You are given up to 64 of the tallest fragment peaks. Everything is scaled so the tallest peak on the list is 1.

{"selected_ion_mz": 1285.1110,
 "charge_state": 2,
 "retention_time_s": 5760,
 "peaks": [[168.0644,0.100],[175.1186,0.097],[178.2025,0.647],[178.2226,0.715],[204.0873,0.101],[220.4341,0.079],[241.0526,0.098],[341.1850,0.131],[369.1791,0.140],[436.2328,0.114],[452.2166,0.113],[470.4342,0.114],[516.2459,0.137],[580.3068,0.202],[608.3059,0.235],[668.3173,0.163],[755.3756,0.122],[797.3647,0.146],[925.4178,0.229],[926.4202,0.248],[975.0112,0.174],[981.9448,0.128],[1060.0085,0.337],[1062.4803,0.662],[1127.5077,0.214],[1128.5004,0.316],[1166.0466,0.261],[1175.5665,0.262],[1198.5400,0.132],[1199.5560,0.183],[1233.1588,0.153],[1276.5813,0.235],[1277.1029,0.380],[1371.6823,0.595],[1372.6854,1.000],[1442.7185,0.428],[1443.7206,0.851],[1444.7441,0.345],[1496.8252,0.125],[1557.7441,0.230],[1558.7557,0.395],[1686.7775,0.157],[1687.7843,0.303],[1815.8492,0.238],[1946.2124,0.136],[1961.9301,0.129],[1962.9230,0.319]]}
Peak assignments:
m/z 175.1186: y1 +R
m/z 436.2328: y4 +GGF
m/z 668.3173: y6 +MT
m/z 797.3647: y7 +E
m/z 925.4178: y8 +Q
m/z 1062.4803: y9 +H
m/z 1175.5665: y10 +I
m/z 1371.6823: y12 +PV
m/z 1442.7185: y13 +A
m/z 1557.7441: y14 +D
m/z 1686.7775: y15 +E
m/z 1961.9301: y17 +FQ
m/z 452.2166: b4
m/z 608.3059: b6 +GV
m/z 755.3756: b7 +F
m/z 1127.5077: b10 +QED
m/z 1198.5400: b11 +A
m/z 580.3068: a6
m/z 1276.5813: prec-NH3++
m/z 341.1850: KPD internal
m/z 369.1791: PDGV internal
m/z 516.2459: PDGVF internal
m/z 926.4202: y8 iso1
m/z 1558.7557: y14 iso1
m/z 1687.7843: y15 iso1
Best hit: [Gln->pyro-Glu]-QKPDGVFQEDAPVIHQEMTGGFR
Confidence in the match: firm, 99%
Molecular formula: C113H169N31O36S
Mass error: +0.3 ppm
Intensity explained: 46%
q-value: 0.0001
Observed mass: 2568.207 Da
Residues whose order the peaks leave open: Q1-D4, G5-V6, P12-V13, M18-T19, G20-F22

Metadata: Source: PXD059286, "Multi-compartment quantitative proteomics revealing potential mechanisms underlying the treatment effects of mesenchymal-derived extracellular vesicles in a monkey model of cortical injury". Organism: Macaca mulatta. Experimental condition: material: depleted plasma; health: cortical injury of primary motor cortex; time: 14 days after injury (before second infusion). The digest was prepared with trypsin. Mass spectrometer: Orbitrap Fusion Lumos. Fragmentation method: HCD.